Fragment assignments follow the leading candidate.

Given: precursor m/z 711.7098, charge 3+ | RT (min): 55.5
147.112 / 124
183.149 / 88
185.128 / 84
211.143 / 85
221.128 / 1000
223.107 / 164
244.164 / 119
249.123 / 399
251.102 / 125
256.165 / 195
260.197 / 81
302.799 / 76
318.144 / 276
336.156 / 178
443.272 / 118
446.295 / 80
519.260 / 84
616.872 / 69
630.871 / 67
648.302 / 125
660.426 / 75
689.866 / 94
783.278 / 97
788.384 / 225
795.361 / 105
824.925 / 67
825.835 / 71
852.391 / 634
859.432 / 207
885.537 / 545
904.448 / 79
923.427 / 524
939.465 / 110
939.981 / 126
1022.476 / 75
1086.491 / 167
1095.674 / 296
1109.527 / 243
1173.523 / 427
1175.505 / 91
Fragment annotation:
mz,ion
885.54,y8
1095.67,y10
256.17,b3
147.11,y1
443.27,y8++
260.20,y2
446.30,y4
660.43,y6
616.87,y11++
824.93,y14++
First choice: AALASAHQC(triox)HPLPQTLSVLK (40%); or something else (60%)
Precursor neutral mass: 2132.108 Da

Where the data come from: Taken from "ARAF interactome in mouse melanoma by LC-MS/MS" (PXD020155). This sample is of Mus musculus origin. Recorded for this sample: strain: NRAS-mutated mouse melanoma cells; material: cultured melanoma cells; medium: HAM F-12 with 10% fetal bovine serum; extract: anti-ARAF immunoprecipitation, on-bead tryptic digest. Peptides were produced with trypsin as the protease. The spectra come from Q Exactive HF-X, and fragmentation was by HCD.